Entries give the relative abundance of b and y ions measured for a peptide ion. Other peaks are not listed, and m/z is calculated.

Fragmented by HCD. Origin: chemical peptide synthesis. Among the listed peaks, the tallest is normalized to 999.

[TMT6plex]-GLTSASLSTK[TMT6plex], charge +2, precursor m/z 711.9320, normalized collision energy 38
287.192 (989) [b(1)]
376.276 (999) [y(1)]
400.276 (899) [b(2)]
477.323 (629) [y(2)]
501.323 (619) [b(3)]
564.355 (919) [y(3)]
588.355 (579) [b(4)]
659.393 (659) [b(5)]
677.440 (350) [y(4)]
746.425 (839) [b(6)]
764.472 (549) [y(5)]
835.509 (270) [y(6)]
859.509 (360) [b(7)]
922.541 (340) [y(7)]
946.541 (300) [b(8)]
1023.588 (380) [y(8)]
1047.588 (90) [b(9)]
1136.672 (90) [y(9)]

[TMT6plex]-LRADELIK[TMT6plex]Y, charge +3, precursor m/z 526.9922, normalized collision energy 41
182.081 (110) [y(1)]
250.181 (140) [b(2)++]
285.700 (30) [b(3)++]
343.213 (999) [b(4)++]
343.254 (60) [b(1)]
407.735 (360) [b(5)++]
464.277 (180) [b(6)++]
499.355 (50) [b(2)]
520.819 (110) [b(7)++]
539.339 (739) [y(2)]
570.393 (30) [b(3)]
652.423 (310) [y(3)]
685.419 (210) [b(4)]
765.507 (140) [y(4)]
814.462 (270) [b(5)]
894.550 (160) [y(5)]
927.546 (260) [b(6)]
1009.577 (30) [y(6)]
1040.630 (140) [b(7)]
1080.614 (40) [y(7)]

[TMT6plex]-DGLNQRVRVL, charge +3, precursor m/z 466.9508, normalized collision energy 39
132.102 (190) [y(1)]
231.170 (80) [y(2)]
321.724 (20) [y(5)++]
345.197 (919) [b(1)]
385.753 (50) [y(6)++]
387.271 (180) [y(3)]
402.219 (999) [b(2)]
442.775 (40) [y(7)++]
457.256 (190) [b(6)++]
486.340 (320) [y(4)]
499.317 (40) [y(8)++]
506.790 (130) [b(7)++]
515.303 (609) [b(3)]
527.828 (929) [y(9)++]
629.346 (170) [b(4)]
757.404 (50) [b(5)]

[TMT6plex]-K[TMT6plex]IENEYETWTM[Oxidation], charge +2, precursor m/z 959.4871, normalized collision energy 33
166.053 (400) [y(1)]
267.101 (999) [y(2)]
453.180 (130) [y(3)]
536.824 (410) [b(5)++]
554.228 (30) [y(4)]
587.428 (220) [b(1)]
618.355 (300) [b(6)++]
682.877 (719) [b(7)++]
700.512 (80) [b(2)]
733.401 (659) [b(8)++]
826.440 (70) [b(9)++]
829.555 (90) [b(3)]
876.964 (50) [b(10)++]
943.598 (60) [b(4)]
1072.640 (120) [b(5)]
1235.704 (70) [b(6)]
1364.746 (110) [b(7)]
1465.794 (50) [b(8)]

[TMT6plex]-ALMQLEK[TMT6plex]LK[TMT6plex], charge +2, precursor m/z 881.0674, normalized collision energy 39
301.207 (999) [b(1)]
376.276 (679) [y(1)]
414.291 (919) [b(2)]
489.360 (340) [y(2)]
544.876 (80) [y(5)++]
545.332 (529) [b(3)]
608.905 (90) [y(6)++]
636.891 (210) [b(7)++]
673.390 (569) [b(4)]
674.425 (200) [y(7)++]
693.433 (120) [b(8)++]
730.967 (200) [y(8)++]
786.474 (300) [b(5)]
846.618 (400) [y(3)]
915.517 (420) [b(6)]
975.660 (330) [y(4)]
1088.744 (280) [y(5)]
1216.803 (160) [y(6)]
1272.775 (150) [b(7)]
1347.843 (160) [y(7)]
1385.859 (100) [b(8)]
1460.927 (120) [y(8)]

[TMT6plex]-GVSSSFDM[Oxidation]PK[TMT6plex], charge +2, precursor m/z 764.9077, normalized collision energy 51
287.192 (999) [b(1)]
376.276 (290) [y(1)]
386.260 (440) [b(2)]
473.292 (200) [b(3)]
473.328 (240) [y(2)]
560.324 (250) [b(4)]
620.364 (40) [y(3)]
647.356 (200) [b(5)]
794.425 (50) [b(6)]
909.452 (180) [b(7)]